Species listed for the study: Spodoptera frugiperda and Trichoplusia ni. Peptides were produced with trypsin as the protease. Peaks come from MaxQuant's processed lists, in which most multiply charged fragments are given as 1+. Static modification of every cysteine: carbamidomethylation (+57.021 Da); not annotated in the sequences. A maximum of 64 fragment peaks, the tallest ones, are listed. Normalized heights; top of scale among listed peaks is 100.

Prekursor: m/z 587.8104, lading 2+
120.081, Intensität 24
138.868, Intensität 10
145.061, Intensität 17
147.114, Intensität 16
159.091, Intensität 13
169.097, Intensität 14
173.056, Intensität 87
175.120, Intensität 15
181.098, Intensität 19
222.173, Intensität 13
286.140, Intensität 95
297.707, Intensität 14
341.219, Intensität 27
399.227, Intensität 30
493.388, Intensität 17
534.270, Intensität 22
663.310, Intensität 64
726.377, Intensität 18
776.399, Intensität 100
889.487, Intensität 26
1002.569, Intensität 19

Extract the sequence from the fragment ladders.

From precursor m/z 587.8104 and charge 2+, the neutral mass comes to 1173.606 Da.

Here is the y series, read from the C-terminus and starting from water plus a proton (19.018):
y1 147.114: +128.096 = K
y? 534.270: +387.156 = residues not identified by this step
y? 663.310: +129.040 = E
y? 776.399: +113.089 = L/I
y? 889.487: +113.088 = L/I
y? 1002.569: +113.082 = L/I
What remains between the final y ion and the whole peptide (MH+)? 172.04 = possibly D + G

From the N-terminus, the b series, with one proton (1.007) as its origin:
b? 173.056: +172.049 = possibly D + G
b? 286.140: +113.084 = L/I
b? 399.227: +113.087 = L/I

So far the sequence reads (172.049 Da)LLLE(387.156 Da)K, with masses in place of the unread parts. Mass does not tell L from I, so L stands for either.

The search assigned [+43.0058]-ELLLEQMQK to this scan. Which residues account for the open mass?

[+43.0058]-E accounts for the 172.049 gap (calc. 172.048).
QMQ accounts for the 387.156 gap (calc. 387.158).
Total: 1173.606 Da calculated, 1173.606 Da from the precursor.

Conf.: 90%
Matched peaks: 145.061 (a1); 147.114 (y1); 173.056 (b1); 286.140 (b2); 399.227 (b3); 534.270 (y4); 663.310 (y5); 776.399 (y6); 889.487 (y7); 1002.569 (y8)